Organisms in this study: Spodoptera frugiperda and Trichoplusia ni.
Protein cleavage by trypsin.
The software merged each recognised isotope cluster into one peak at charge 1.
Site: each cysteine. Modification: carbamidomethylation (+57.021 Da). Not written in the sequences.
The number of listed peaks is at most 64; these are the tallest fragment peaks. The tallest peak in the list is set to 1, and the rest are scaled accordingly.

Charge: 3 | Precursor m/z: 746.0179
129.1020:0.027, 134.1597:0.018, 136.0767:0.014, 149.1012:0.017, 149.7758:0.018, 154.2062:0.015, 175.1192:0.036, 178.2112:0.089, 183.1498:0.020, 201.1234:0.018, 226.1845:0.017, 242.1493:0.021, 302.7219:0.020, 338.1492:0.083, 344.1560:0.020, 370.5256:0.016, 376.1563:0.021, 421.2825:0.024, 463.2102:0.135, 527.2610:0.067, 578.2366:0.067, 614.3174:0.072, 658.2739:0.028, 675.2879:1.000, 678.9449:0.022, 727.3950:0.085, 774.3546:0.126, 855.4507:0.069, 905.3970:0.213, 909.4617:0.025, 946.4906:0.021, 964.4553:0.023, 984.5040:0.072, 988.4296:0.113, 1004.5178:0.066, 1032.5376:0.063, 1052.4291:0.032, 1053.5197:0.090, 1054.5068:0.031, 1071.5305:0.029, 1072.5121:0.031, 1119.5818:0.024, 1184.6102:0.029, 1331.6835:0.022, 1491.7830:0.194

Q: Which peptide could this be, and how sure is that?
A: KQEEVLQESLM(ox)MVPDCQR
Confidence in the match: confident, 98%
Other candidates: none

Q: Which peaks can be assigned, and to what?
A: 675.2879 = y5 | 905.3970 = y7 | 463.2102 = y3 | 774.3546 = y6 | 988.4296 = y8-CH4SO | 1053.5197 = b9-H2O | 727.3950 = b6 | 338.1492 = y5++ | 614.3174 = b5 | 984.5040 = b8 | 855.4507 = b7 | 578.2366 = y4 | 527.2610 = b9-H2O++ | 175.1192 = y1 | 1052.4291 = y8 | 1054.5068 = b9-NH3 | 1184.6102 = b10 | 1071.5305 = b9 | 658.2739 = y5-NH3 | 242.1493 = internal LQ | 201.1234 = internal SL

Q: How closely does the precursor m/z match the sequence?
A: The theoretical value, m/z 746.0184, yields a relative error of -0.7 ppm.